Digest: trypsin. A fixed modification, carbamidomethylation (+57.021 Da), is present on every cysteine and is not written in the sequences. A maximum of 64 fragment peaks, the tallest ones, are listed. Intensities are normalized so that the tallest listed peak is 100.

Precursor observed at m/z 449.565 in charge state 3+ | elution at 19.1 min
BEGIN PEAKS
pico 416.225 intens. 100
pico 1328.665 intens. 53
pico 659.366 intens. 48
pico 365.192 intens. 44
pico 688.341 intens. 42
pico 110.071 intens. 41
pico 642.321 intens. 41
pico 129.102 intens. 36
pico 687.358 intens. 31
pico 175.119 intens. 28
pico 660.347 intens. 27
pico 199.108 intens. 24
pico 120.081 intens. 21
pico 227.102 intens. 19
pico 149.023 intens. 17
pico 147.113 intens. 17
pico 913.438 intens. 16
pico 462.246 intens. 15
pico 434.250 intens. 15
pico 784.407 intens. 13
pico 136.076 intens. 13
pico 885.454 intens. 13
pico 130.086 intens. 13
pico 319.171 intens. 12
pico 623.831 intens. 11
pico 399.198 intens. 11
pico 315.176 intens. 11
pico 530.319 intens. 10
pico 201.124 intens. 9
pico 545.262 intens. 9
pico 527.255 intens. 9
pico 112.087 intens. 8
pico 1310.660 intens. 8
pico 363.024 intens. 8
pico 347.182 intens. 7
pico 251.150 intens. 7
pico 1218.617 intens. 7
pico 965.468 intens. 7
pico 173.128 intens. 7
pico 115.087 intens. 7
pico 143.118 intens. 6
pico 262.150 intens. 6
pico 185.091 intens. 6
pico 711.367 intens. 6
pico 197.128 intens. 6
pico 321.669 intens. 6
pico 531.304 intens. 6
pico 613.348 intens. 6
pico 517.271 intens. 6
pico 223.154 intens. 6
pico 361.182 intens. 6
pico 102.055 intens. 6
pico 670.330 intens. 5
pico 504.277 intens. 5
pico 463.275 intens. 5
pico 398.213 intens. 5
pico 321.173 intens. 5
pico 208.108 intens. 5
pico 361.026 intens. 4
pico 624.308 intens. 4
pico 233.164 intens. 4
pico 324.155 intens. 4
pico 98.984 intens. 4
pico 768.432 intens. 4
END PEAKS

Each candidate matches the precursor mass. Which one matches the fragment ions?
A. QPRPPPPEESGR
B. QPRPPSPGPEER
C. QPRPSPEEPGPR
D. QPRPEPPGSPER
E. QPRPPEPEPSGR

Pick E, QPRPPEPEPSGR.

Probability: 99%
Assignments: imm(E) (102.055), imm(R-NH3) (112.087), y1 (175.119), internal PS (185.091), internal PE-CO (199.108), b2-H2O (208.108), internal PE (227.102), y3 (319.171), y6^2 (321.669), internal PPE (324.155), b3-NH3 (365.192), y4-H2O (398.213), y4-NH3 (399.198), y4 (416.225), b4-NH3 (462.246), y5-H2O (527.255), y5 (545.262), y6-H2O (624.308), y6 (642.321), b6-H2O (687.358), b6-NH3 (688.341), b7-H2O (784.407), b8-H2O (913.438), y9 (965.468), y11 (1218.617)